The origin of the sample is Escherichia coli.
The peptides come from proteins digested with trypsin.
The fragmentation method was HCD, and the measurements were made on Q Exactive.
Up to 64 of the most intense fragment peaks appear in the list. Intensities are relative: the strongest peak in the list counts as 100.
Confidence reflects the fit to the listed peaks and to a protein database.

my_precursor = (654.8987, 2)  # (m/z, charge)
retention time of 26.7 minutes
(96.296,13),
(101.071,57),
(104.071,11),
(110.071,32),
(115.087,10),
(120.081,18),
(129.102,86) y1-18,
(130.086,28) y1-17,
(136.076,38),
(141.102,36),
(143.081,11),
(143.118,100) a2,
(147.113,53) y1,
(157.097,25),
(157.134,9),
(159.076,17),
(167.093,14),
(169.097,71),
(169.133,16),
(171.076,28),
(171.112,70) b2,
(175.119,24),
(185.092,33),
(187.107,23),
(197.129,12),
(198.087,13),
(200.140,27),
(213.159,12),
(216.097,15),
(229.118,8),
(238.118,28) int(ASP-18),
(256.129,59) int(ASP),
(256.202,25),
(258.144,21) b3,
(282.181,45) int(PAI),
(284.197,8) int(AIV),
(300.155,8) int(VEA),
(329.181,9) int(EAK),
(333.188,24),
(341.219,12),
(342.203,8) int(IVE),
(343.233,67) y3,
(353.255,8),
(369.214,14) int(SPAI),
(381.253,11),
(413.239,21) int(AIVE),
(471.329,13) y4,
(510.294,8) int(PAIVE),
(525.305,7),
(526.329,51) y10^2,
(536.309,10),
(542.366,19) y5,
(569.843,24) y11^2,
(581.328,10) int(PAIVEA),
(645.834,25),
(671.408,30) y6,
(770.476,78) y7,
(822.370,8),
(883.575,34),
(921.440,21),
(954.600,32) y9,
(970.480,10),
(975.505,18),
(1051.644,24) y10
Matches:
1. VASPAIVEAKPVK, probability 0.99
Modified residues: none | Elemental formula: C60H105N15O17 | Calculated mass: 1307.7813 Da | Error: +1.2 ppm | Explained intensity: 54% | Cleavages seen: 9 of 12 | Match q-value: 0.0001 | Source protein: Negative modulator of initiation of replication (seqA, P0AFY8)